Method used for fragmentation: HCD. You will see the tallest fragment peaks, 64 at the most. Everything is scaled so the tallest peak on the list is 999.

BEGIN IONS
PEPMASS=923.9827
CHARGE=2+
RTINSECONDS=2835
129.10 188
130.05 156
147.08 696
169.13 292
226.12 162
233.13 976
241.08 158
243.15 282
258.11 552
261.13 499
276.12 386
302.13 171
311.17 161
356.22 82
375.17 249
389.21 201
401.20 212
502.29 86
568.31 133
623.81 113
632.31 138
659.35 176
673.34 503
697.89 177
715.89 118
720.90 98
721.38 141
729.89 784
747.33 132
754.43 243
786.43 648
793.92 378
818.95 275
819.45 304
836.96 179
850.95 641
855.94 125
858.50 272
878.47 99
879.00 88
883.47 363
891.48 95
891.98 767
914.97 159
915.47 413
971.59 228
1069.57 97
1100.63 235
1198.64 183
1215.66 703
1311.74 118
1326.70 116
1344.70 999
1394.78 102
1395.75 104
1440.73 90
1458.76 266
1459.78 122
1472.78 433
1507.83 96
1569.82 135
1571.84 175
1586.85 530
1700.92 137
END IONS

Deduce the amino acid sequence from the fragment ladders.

The precursor m/z of 923.9827 at charge 2+ translates to a neutral mass of 1845.951 Da.

y ladder, starting at 19.018 for water plus a proton, read from the C-terminus:
y1 147.08: +128.06 = Q
y2 276.12: +129.04 = E
y3 389.21: +113.09 = L/I
y4 502.29: +113.08 = L/I
y? 858.50: +356.21 = a gap (residues unknown)
y? 971.59: +113.09 = L/I
y? 1100.63: +129.04 = E
y? 1215.66: +115.03 = D
y? 1344.70: +129.04 = E
y? 1472.78: +128.08 = K
From the last y ion to the whole peptide (MH+): 374.18 = a gap (residues unknown)

Take a proton (1.007) as the start and read the b series from the N-terminus:
b2 261.13: +260.12 = possibly L/I + M(+15.99), or P + Y (order not shown)
b3 375.17: +114.04 = N
b5 632.31: +257.14 = possibly E + K, or R + T (order not shown)
b6 747.33: +115.02 = D
b? 1458.76: +711.43 = a gap (residues unknown)
b? 1571.84: +113.08 = L/I
The gap from the last b ion to the whole peptide (MH+, less water) is 257.11, which corresponds to possibly A + W, or E + Q (order not shown)

These singly charged ions give only part of the sequence: <260.12>NKEDEL<356.21>LLEQ. Leu and Ile weigh the same, so both are written L.

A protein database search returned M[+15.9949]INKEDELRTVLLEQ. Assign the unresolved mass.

M[+15.9949]I accounts for the 260.12 gap (calc. 260.119).
RTV accounts for the 356.21 gap (calc. 356.217).
Total: 1845.951 Da calculated, 1845.951 Da from the precursor.

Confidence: 99%
Fragment assignments: y(1)-17 (130.05), y(1) (147.08), a(2) (233.13), internal NK (243.15), y(2)-18 (258.11), b(2) (261.13), y(2) (276.12), b(3)-64 (311.17), internal LLE (356.22), b(3) (375.17), y(3) (389.21), y(4) (502.29), b(5)-64 (568.31), b(10)^2 (623.81), b(5) (632.31), b(11)^2 (673.34), b(12)-17^2 (721.38), b(12)^2 (729.89), b(6) (747.33), b(13)^2 (786.43), y(13)^2 (793.92), b(14)^2 (850.95), y(7) (858.50), precursor-64^2 (891.98), precursor-18^2 (914.97), precursor-17^2 (915.47), y(8) (971.59), y(9) (1100.63), y(10)-17 (1198.64), y(10) (1215.66), y(11)-18 (1326.70), y(11) (1344.70), b(12)-18 (1440.73), b(12) (1458.76), y(12) (1472.78), y(13)-17 (1569.82), b(13) (1571.84), y(13) (1586.85), b(14) (1700.92)